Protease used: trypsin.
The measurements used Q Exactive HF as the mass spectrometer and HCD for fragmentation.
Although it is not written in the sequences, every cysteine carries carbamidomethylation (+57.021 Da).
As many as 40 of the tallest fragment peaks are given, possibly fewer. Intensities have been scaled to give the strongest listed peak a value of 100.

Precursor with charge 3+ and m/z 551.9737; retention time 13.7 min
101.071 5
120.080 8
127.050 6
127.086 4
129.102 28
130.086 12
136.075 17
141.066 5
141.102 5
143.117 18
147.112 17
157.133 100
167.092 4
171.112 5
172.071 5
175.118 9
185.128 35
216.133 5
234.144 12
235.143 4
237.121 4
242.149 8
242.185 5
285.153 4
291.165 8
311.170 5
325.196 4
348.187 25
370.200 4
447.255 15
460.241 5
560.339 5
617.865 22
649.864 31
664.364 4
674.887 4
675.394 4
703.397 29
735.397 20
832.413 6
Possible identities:
1. ALGNPARPM[Oxidation]VAIVGGSK: 99%
Mods: oxidation on M9
Error: -2.4 ppm
Backbone bonds with an ion: 9 of 16
Measured neutral mass: 1652.899 Da
Residues the ladder does not order: A1-L2, P5-A11
Fragment annotation:
y1	147.112
y2	234.144
y3	291.165
y4	348.187
y5	447.255
y6	560.339
y13 2+	649.864
y15 2+	735.397
b2	185.128
b3	242.149
y1-H2O	129.102
y1-NH3	130.086
y2-H2O	216.133
y13-CH4SO 2+	617.865
y15-CH4SO 2+	703.397
a2	157.133
LG-CO internal	143.117
LG internal	171.112
GN internal	172.071
LGN internal	285.153
PAR internal	325.196